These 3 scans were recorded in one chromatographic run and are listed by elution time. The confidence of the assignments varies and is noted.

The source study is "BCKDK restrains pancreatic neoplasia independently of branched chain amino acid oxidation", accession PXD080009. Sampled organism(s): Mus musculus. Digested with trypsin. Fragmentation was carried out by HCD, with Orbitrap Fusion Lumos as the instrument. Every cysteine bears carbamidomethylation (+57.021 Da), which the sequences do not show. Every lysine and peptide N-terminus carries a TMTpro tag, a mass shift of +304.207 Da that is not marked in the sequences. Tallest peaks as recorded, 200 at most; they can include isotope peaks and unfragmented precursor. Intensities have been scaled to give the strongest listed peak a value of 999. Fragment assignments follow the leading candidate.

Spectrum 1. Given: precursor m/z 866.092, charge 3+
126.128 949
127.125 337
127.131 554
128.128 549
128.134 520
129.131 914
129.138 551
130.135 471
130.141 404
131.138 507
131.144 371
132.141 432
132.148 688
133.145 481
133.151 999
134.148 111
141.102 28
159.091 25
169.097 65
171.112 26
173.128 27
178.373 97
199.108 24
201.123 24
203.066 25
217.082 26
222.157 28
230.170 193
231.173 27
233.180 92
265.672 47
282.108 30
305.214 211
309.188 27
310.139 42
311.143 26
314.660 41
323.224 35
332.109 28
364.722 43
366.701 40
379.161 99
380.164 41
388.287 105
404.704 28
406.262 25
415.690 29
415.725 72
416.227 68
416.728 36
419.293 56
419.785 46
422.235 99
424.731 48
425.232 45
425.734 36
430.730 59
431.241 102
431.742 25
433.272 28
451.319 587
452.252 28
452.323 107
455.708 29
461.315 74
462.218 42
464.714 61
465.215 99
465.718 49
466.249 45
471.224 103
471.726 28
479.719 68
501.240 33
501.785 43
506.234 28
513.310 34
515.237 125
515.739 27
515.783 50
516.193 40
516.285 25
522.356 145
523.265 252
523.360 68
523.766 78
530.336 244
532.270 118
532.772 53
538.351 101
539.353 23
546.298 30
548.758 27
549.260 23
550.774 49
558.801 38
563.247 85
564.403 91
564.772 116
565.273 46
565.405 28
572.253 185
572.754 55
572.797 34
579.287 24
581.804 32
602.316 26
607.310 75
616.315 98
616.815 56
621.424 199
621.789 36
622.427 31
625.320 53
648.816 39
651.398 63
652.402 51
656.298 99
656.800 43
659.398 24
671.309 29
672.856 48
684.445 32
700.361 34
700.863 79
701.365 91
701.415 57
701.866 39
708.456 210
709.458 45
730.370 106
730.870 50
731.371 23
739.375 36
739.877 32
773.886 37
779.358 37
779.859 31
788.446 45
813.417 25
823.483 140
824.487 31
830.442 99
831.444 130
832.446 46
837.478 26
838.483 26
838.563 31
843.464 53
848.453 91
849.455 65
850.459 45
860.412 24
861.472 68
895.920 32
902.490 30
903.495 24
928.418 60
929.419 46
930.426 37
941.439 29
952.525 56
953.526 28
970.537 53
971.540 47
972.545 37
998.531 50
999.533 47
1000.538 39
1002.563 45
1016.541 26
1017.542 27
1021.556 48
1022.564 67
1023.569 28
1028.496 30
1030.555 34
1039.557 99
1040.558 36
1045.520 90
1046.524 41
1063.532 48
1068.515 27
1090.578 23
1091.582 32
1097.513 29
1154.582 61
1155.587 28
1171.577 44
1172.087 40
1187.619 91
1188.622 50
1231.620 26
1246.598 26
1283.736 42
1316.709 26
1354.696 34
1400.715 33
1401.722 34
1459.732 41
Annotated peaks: 451.319 [y1], 564.403 [y2], 621.424 [y3], 708.456 [y4], 823.483 [y5], 952.525 [y6], 1039.557 [y7], 1154.582 [y8], 1354.696 [y10], 461.315 [b1], 314.660 [b2^2], 941.439 [b5], 471.224 [b5^2], 572.253 [b7^2], 621.789 [b8^2], 779.358 [b11^2], 1021.556 [y7-H2O], 530.336 [b2-H3PO4], 265.672 [b2-H3PO4^2], 364.722 [b4-H3PO4^2], 404.704 [b4-H2O^2], 843.464 [b5-H3PO4], 422.235 [b5-H3PO4^2], 462.218 [b5-H2O^2], 1045.520 [b7-H3PO4], 523.265 [b7-H3PO4^2], 563.247 [b7-H2O^2], 572.797 [b8-H3PO4^2], 1231.620 [b9-H3PO4], 616.315 [b9-H3PO4^2], 656.298 [b9-H2O^2], 672.856 [b10-H3PO4^2], 1459.732 [b11-H3PO4], 730.370 [b11-H3PO4^2], 773.886 [b12-H3PO4^2], 895.920 [b14-H3PO4^2], 860.412 [precursor-NH3^3], 171.112 [int GL], 173.128 [int SL-CO], 199.108 [int PT], 201.123 [int SL], 203.066 [int DS], 217.082 [int TD], 332.109 [int DSE], 516.193 [int PTDSD], 305.214 [tag ion], 126.128 [reporter], 127.125 [reporter], 127.131 [reporter], 128.128 [reporter], 128.134 [reporter], 129.131 [reporter], 129.138 [reporter], 130.135 [reporter], 130.141 [reporter], 131.138 [reporter], 131.144 [reporter], 132.141 [reporter], 132.148 [reporter], 133.145 [reporter], 133.151 [reporter], 134.148 [reporter], 452.323 [y1 isotope], 471.726 [b5^2 isotope], 523.766 [b7-H3PO4^2 isotope], 565.405 [y2 isotope], 572.754 [b7^2 isotope], 616.815 [b9-H3PO4^2 isotope], 622.427 [y3 isotope], 656.800 [b9-H2O^2 isotope], 709.458 [y4 isotope], 730.870 [b11-H3PO4^2 isotope], 731.371 [b11-H3PO4^2 2nd isotope], 779.859 [b11^2 isotope], 824.487 [y5 isotope], 953.526 [y6 isotope], 1040.558 [y7 isotope], 1046.524 [b7-H3PO4 isotope], 1155.587 [y8 isotope]
Interpretation: RS[Phospho]PTDSDVSLDSEDSGLK (99%)
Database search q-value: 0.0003
Order taken from the database: P3-D5, S6-D7, S9-L10

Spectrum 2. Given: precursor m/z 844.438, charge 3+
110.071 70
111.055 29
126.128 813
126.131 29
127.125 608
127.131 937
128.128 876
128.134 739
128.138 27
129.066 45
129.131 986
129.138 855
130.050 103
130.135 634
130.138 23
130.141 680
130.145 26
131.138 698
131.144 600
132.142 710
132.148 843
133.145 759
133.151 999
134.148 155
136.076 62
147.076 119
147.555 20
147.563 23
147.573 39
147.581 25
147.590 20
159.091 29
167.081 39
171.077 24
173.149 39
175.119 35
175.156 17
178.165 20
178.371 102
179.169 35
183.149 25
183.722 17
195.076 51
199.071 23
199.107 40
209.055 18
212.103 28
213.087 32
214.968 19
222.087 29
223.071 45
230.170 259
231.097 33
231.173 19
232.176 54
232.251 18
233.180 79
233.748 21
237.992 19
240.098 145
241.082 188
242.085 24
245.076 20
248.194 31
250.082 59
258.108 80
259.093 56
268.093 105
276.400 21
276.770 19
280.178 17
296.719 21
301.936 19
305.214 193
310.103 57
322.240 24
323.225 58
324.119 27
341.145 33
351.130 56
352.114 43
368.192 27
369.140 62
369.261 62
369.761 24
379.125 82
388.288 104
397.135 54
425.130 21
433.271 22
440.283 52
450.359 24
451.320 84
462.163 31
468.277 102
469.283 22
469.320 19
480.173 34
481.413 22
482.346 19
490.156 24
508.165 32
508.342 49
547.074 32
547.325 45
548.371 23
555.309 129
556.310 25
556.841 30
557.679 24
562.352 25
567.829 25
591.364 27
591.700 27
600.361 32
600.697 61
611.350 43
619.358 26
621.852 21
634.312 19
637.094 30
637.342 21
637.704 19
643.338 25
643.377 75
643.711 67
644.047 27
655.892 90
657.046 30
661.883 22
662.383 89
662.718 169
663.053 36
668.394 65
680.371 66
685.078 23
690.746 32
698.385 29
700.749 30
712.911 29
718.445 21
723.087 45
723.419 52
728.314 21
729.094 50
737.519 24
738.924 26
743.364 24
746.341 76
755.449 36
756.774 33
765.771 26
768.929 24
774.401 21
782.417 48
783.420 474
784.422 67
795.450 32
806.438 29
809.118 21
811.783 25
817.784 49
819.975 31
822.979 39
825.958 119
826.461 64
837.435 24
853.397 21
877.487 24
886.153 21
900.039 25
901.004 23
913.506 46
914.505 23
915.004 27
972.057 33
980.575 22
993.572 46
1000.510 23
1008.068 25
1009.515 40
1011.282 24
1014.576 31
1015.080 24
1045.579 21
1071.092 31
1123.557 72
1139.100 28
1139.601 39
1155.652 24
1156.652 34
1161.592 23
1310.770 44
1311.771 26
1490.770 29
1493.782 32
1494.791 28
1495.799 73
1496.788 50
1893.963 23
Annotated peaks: 451.320 [y1], 611.350 [y2], 468.277 [b1], 555.309 [b2], 668.394 [b3], 783.420 [b4], 1009.515 [b6], 1123.557 [b7], 877.487 [b10^2], 680.371 [y3-H3PO4], 556.841 [y4-H3PO4^2], 1310.770 [y6-H3PO4], 655.892 [y6-H3PO4^2], 712.911 [y7-H3PO4^2], 825.958 [y9-H3PO4^2], 440.283 [a1], 811.783 [precursor-H3PO4^3], 341.145 [int PEN], 136.076 [imm Y], 305.214 [tag ion], 126.128 [reporter], 126.131 [reporter], 127.125 [reporter], 127.131 [reporter], 128.128 [reporter], 128.134 [reporter], 128.138 [reporter], 129.131 [reporter], 129.138 [reporter], 130.135 [reporter], 130.138 [reporter], 130.141 [reporter], 130.145 [reporter], 131.138 [reporter], 131.144 [reporter], 132.142 [reporter], 132.148 [reporter], 133.145 [reporter], 133.151 [reporter], 134.148 [reporter], 469.283 [b1 isotope], 556.310 [b2 isotope], 784.422 [b4 isotope], 826.461 [y9-H3PO4^2 isotope], 1311.771 [y6-H3PO4 isotope]
Interpretation: YSLDPENPTKS[Phospho]CK (85%); else YSLDPENPT[Phospho]KSCK (15%)
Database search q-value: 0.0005
Source protein: Large ribosomal subunit protein uL22 (Rpl17, Q9CPR4)
Residues: 4-16
Order taken from the database: P5-E6, P8-K10

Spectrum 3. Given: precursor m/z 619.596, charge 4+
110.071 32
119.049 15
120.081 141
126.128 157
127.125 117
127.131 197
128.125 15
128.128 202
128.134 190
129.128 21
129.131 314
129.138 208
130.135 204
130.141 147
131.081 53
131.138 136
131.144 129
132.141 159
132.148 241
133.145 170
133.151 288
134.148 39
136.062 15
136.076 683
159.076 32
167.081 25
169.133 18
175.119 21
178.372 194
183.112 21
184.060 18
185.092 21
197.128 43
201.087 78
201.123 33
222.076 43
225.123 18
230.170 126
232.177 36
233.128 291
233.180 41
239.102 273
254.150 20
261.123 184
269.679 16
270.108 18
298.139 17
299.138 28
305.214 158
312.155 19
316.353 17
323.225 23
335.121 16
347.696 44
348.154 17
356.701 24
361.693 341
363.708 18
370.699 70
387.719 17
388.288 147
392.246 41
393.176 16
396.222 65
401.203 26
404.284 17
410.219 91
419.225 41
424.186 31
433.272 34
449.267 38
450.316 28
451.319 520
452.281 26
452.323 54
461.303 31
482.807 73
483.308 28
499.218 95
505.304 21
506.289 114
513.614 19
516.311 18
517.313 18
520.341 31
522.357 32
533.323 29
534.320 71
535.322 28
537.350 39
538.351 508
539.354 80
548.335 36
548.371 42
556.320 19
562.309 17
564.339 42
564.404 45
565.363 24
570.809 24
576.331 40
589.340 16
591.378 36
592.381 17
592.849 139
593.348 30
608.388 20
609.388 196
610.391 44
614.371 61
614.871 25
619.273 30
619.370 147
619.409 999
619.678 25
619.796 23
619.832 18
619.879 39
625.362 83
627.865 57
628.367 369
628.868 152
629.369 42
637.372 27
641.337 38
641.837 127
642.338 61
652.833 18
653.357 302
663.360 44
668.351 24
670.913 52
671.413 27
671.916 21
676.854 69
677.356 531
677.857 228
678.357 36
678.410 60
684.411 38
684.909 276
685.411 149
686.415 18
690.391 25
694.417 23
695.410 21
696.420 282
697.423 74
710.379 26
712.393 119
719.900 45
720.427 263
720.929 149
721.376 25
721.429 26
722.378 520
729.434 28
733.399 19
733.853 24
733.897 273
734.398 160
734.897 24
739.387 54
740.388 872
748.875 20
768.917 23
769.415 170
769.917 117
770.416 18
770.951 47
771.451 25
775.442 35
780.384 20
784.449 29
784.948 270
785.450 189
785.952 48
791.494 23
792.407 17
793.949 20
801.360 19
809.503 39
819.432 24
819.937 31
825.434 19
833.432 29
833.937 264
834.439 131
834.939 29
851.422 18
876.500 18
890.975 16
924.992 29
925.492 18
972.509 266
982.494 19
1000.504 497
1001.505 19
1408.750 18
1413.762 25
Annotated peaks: 451.319 [y1], 538.351 [y2], 269.679 [y2^2], 609.388 [y3], 696.420 [y4], 809.503 [y5], 641.837 [b6^2], 677.356 [b7^2], 733.897 [b8^2], 769.415 [b9^2], 833.937 [b10^2], 520.341 [y2-H2O], 591.378 [y3-H2O], 678.410 [y4-H2O], 791.494 [y5-H2O], 482.807 [b4-H3PO4^2], 564.339 [b5-H3PO4^2], 592.849 [b6-H3PO4^2], 628.367 [b7-H3PO4^2], 668.351 [b7-H2O^2], 684.909 [b8-H3PO4^2], 720.427 [b9-H3PO4^2], 784.948 [b10-H3PO4^2], 924.992 [b12-H2O^2], 131.081 [int TG-CO], 159.076 [int TG], 183.112 [int IS-H2O], 201.087 [int AE], 201.123 [int IS], 401.203 [int AEIS], 136.076 [imm Y], 305.214 [tag ion], 126.128 [reporter], 127.125 [reporter], 127.131 [reporter], 128.125 [reporter], 128.128 [reporter], 128.134 [reporter], 129.128 [reporter], 129.131 [reporter], 129.138 [reporter], 130.135 [reporter], 130.141 [reporter], 131.138 [reporter], 131.144 [reporter], 132.141 [reporter], 132.148 [reporter], 133.145 [reporter], 133.151 [reporter], 134.148 [reporter], 452.323 [y1 isotope], 483.308 [b4-H3PO4^2 isotope], 539.354 [y2 isotope], 592.381 [y3-H2O isotope], 593.348 [b6-H3PO4^2 isotope], 610.391 [y3 isotope], 628.868 [b7-H3PO4^2 isotope], 629.369 [b7-H3PO4^2 2nd isotope], 642.338 [b6^2 isotope], 677.857 [b7^2 isotope], 678.357 [b7^2 2nd isotope], 685.411 [b8-H3PO4^2 isotope], 697.423 [y4 isotope], 720.929 [b9-H3PO4^2 isotope], 721.429 [b9-H3PO4^2 2nd isotope], 734.398 [b8^2 isotope], 734.897 [b8^2 2nd isotope], 769.917 [b9^2 isotope], 770.416 [b9^2 2nd isotope], 785.450 [b10-H3PO4^2 isotope], 785.952 [b10-H3PO4^2 2nd isotope], 834.439 [b10^2 isotope], 834.939 [b10^2 2nd isotope], 925.492 [b12-H2O^2 isotope]
Interpretation: KTGS[Phospho]YGALAEISASK (80%); else KT[Phospho]GSYGALAEISASK (20%)
Source protein: Protein phosphatase 1 regulatory subunit 12A (Ppp1r12a, Q9DBR7)
Residues: 442-456